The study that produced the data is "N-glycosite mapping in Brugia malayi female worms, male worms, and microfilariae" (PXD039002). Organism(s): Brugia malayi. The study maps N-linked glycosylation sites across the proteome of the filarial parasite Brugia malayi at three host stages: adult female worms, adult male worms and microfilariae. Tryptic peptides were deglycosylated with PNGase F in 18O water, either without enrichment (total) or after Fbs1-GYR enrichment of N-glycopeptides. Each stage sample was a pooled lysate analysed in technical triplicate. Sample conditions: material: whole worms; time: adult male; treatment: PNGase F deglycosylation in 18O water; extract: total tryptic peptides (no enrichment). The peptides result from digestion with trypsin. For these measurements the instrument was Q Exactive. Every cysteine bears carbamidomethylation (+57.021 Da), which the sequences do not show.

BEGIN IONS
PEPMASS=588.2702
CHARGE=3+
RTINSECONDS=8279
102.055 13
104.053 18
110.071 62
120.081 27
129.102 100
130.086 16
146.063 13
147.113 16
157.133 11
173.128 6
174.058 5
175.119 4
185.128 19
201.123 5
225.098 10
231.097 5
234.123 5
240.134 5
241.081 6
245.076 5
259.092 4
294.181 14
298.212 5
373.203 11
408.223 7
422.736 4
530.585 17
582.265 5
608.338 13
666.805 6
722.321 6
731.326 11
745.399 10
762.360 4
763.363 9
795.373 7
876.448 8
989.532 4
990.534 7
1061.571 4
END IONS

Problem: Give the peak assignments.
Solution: 147.113 y1 +K, 294.181 y2 +F, 408.223 y3 +N, 608.338 y5 +SI, 745.399 y6 +H, 373.203 y6 2+, 422.736 y7 2+ +V, 666.805 y11 2+, 731.326 y12 2+ +E, 795.373 y13 2+ +K, 530.585 y13 3+, 174.058 b1 +(ac)-M, 129.102 y1-H2O, 130.086 y1-NH3, 722.321 y12-H2O 2+, 146.063 a1, 582.265 precursor-H2O 3+, 173.128 int(SI-CO), 201.123 int(SI), 225.098 int(HS), 231.097 int(EE-CO), 241.081 int(EE-H2O), 245.076 int(ED), 259.092 int(EE), 102.055 immonium E, 104.053 immonium M, 110.071 immonium H, 120.081 immonium F

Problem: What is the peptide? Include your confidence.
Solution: (ac)-MKEEDDEVHSINFK
Confidence in the match: confident
Other possibilities: none found